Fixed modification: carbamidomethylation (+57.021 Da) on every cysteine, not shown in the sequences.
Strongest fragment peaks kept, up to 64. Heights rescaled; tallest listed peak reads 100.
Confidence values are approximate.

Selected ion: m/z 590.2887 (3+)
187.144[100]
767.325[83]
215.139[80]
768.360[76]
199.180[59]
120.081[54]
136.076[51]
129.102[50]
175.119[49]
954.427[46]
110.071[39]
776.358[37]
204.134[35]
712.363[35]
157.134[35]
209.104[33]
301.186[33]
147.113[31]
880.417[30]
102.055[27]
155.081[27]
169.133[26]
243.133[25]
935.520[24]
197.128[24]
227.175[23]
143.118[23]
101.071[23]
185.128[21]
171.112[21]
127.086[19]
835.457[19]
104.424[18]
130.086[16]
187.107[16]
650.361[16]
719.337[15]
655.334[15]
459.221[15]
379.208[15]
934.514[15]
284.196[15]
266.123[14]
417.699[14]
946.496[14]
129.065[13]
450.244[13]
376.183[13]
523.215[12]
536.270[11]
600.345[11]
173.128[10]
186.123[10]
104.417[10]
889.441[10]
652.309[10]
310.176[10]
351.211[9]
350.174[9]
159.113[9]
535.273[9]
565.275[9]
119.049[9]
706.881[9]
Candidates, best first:
1) AHGLADSDILGPVM(+15.99)GDGK - high
Mods: oxidation on M14; Chemical formula: C74H121N21O27S; Precursor mass error: -1.1 ppm; Explained intensity: 34%; Bonds covered: 14 of 17; Protein match: Isoleucine--tRNA ligase (ileS, Q7WKD5); Taxon: Bordetella bronchiseptica
Ion assignments: 110.071 imm H | 129.102 y1-H2O | 130.086 y1-NH3 | 147.113 y1 | 186.123 y2-H2O | 187.107 y2-NH3 | 204.134 y2 | 209.104 b2 | 266.123 b3 | 284.196 internal-ILG | 351.211 a4 | 376.183 y4 | 379.208 b4 | 450.244 b5 | 459.221 y5-CH4SO | 523.215 y5 | 565.275 b6 | 652.309 b7 | 712.363 y8-CH4SO | 719.337 y7 | 767.325 b8 | 776.358 y8 | 880.417 b9 | 889.441 y9

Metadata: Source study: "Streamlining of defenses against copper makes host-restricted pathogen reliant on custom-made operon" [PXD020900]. The sample was sourced from Bordetella bronchiseptica. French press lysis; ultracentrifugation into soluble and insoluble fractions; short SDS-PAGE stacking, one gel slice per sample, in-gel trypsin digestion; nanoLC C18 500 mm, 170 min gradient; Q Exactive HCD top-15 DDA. The sample: material: cells; medium: Stainer-Scholte medium. The enzyme used for digestion was trypsin. Tandem mass spectra were obtained on Q Exactive.